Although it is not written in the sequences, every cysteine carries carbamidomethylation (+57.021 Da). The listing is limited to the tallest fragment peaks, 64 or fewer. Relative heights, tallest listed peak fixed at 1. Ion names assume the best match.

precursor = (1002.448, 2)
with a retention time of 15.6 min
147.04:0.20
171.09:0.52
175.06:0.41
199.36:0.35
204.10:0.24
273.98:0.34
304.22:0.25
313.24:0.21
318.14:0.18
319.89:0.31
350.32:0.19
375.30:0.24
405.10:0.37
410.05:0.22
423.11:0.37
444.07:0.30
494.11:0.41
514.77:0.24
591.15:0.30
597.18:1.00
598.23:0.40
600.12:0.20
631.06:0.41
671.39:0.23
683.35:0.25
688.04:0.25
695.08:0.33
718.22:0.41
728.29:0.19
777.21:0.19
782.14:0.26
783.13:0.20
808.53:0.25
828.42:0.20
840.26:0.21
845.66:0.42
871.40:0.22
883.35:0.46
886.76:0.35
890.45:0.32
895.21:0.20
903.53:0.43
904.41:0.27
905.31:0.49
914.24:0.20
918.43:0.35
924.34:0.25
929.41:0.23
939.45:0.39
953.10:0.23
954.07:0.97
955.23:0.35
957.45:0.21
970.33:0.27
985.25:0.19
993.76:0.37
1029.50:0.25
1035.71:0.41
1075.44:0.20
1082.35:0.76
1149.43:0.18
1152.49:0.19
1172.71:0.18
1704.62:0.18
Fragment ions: y1 at 147.04 | y3 at 423.11 | y4 at 494.11 | y6 at 695.08 | y7 at 782.14 | y8 at 883.35 | y9 at 954.07 | y10 at 1082.35 | y16 at 1704.62 | y17 2+ at 903.53 | y18 2+ at 953.10 | b7-H2O at 688.04 | a2 at 171.09 | a5 at 444.07 | p-H2O 2+ at 993.76 | y9 iso1 at 955.23
Suggested sequence: VVTDGFSSEQATSNSAEM(ox)K
Estimated probability: 99%
Modifications: oxidation on M18; Molecular formula: C81H130N22O35S; Neutral mass: 2002.881 Da

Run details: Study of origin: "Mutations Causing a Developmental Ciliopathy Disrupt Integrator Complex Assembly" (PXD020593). Organisms in this study: Drosophila melanogaster and Homo sapiens. The sample: strain: S2. Cleavage enzyme: trypsin. Measurements were performed with Orbitrap Fusion as the instrument. Fragment masses are of low resolution, good to about 0.5 m/z.